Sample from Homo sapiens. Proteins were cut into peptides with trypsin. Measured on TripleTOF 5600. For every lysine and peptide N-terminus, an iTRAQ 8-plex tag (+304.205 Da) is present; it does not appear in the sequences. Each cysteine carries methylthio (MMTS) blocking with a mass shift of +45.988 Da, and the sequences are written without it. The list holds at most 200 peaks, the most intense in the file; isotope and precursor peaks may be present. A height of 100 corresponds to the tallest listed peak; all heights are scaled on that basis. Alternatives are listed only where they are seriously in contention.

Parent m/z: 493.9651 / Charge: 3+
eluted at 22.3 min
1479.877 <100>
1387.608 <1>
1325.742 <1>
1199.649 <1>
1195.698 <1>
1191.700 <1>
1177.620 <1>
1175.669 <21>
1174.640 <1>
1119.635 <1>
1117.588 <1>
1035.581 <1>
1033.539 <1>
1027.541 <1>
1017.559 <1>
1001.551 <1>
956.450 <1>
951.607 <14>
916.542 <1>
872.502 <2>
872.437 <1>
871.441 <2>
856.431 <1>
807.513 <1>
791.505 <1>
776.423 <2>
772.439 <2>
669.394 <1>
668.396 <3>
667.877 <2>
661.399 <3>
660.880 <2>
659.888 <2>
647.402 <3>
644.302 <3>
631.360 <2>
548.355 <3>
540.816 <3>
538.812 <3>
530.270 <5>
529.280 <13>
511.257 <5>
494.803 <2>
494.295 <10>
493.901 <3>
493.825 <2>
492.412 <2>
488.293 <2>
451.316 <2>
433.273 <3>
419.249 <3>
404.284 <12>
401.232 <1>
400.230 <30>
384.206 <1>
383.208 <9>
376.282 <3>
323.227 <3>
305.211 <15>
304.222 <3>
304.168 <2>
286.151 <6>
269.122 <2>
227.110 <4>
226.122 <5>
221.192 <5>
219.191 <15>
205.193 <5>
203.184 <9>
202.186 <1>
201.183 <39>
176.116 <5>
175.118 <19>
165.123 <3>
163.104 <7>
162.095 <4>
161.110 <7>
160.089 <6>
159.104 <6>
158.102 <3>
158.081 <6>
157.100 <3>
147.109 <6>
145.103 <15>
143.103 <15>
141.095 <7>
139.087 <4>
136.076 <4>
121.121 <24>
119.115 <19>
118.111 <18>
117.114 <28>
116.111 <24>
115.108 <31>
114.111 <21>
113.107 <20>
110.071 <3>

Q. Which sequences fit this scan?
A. {"VKDEPQR": "confident"}

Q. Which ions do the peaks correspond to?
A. 113.11 reporter ion, 114.11 reporter ion, 115.11 reporter ion, 116.11 reporter ion, 117.11 reporter ion, 118.11 reporter ion, 119.12 reporter ion, 121.12 reporter ion, 175.12 y1+, 286.15 y2-NH3+, 305.21 cleaved tag, 376.28 a1+, 383.21 y3-NH3+, 400.23 y3+, 401.23 y3+ M+1, 404.28 b1+, 488.29 precursor-NH3+++, 511.26 y4-H2O+, 529.28 y4+, 538.81 y6++, 644.30 y5+, 951.61 b3+, 1479.88 precursor+

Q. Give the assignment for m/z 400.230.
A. The peak at m/z 400.230 is y3+: the last 3 residues (PQR), charge 1+.

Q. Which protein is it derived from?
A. Non-histone chromosomal protein HMG-17 (HMGN2, P05204), residues 17 to 23; number of other genes with the same peptide: 1.

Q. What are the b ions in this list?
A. b1 and b3.